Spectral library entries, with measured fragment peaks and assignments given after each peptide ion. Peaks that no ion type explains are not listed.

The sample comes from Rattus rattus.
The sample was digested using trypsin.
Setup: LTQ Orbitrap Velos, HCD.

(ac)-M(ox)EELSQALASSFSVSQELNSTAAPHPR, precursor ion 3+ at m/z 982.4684
mz=101.07 | height=5 | assignment=immonium Q
mz=102.05 | height=7 | assignment=immonium E
mz=110.07 | height=6 | assignment=immonium H
mz=157.13 | height=7 | assignment=int AL-CO
mz=162.06 | height=6 | assignment=a1
mz=175.12 | height=9 | assignment=y1
mz=185.13 | height=11 | assignment=int AL
mz=187.11 | height=3 | assignment=int SV
mz=190.05 | height=100 | assignment=b1
mz=200.10 | height=5 | assignment=int QA
mz=201.12 | height=3 | assignment=int LS
mz=216.10 | height=25 | assignment=int SQ
mz=231.10 | height=9 | assignment=int EE-CO
mz=235.12 | height=8 | assignment=int PH
mz=241.08 | height=16 | assignment=int EE-H2O
mz=243.13 | height=5 | assignment=int EL
mz=255.10 | height=21 | assignment=b2-CH4SO
mz=255.15 | height=9 | assignment=y2-NH3
mz=259.09 | height=45 | assignment=int EE
mz=269.13 | height=4 | assignment=int SQA-H2O
mz=272.17 | height=20 | assignment=y2
mz=287.13 | height=15 | assignment=int SQA
mz=304.13 | height=7 | assignment=int SSF-H2O
mz=319.10 | height=27 | assignment=b2
mz=322.14 | height=4 | assignment=int SSF
mz=354.17 | height=7 | assignment=int EEL-H2O
mz=372.18 | height=13 | assignment=int EEL
mz=384.14 | height=8 | assignment=b3-CH4SO
mz=400.22 | height=5 | assignment=int LSQA
mz=420.15 | height=5 | assignment=a3
mz=448.14 | height=26 | assignment=b3
mz=489.25 | height=4 | assignment=y4-NH3
mz=506.28 | height=29 | assignment=y4
mz=561.22 | height=4 | assignment=b4
mz=577.32 | height=11 | assignment=y5
mz=648.36 | height=8 | assignment=y6
mz=836.44 | height=5 | assignment=y8
mz=950.48 | height=9 | assignment=y9
mz=1063.57 | height=9 | assignment=y10
mz=1407.69 | height=7 | assignment=y13
Chance of being right: 99%